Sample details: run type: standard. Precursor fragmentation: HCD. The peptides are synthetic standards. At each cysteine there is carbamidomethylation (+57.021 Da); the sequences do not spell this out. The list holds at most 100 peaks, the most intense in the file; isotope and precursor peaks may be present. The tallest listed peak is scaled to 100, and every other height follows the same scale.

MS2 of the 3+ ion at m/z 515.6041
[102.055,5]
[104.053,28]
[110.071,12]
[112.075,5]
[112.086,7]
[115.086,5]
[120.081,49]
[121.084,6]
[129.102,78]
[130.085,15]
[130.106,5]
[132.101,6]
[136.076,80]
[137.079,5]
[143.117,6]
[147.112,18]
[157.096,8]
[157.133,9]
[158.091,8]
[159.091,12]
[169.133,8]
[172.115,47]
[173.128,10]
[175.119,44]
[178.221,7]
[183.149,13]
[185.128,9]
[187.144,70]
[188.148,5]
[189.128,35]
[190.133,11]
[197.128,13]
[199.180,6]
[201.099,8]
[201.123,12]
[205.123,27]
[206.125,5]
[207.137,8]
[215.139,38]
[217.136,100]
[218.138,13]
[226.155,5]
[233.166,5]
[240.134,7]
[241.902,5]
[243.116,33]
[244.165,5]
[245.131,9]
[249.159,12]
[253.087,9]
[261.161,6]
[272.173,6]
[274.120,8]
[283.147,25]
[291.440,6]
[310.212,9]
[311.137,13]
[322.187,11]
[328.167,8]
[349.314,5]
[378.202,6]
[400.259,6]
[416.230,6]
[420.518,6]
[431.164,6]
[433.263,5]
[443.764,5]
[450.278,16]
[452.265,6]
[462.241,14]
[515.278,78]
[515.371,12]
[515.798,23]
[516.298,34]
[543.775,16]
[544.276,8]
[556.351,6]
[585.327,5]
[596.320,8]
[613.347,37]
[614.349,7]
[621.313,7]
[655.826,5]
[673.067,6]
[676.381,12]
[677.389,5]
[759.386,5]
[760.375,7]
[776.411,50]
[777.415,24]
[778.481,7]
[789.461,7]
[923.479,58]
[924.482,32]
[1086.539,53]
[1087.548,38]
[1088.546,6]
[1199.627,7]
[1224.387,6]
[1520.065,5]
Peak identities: y1 = 175.119, y2 = 322.187, y3 = 450.278, y4 = 613.347, y5 = 776.411, y6 = 923.479, y6^2 = 462.241, y7 = 1086.539, y7^2 = 543.775, y8 = 1199.627, b2 = 245.131, y1-17 = 158.091, y4-17 = 596.320, y5-17 = 759.386, b3-18 = 328.167, a2 = 217.136, internal LT-28 = 187.144, internal LT-18 = 197.128, internal LT = 215.139, internal YF-28 = 283.147, internal YF = 311.137, internal TLY = 378.202, immonium M = 104.053, immonium R-17 = 112.086, immonium F = 120.081, immonium Y = 136.076, immonium F M+1 = 121.084, immonium Y M+1 = 137.079, internal LT-28 M+1 = 188.148, a2 M+1 = 218.138, y7^2 M+1 = 544.276, y4 M+1 = 614.349, y5 M+1 = 777.415, y6 M+1 = 924.482, y7 M+1 = 1087.548, y7 M+2 = 1088.546
Peptide call: MLTLYFYYKFR (secure)
Modified residues: none | Molecular formula: C78H109N15O16S | Monoisotopic mass: 1543.7897 Da | Intensity explained: 54%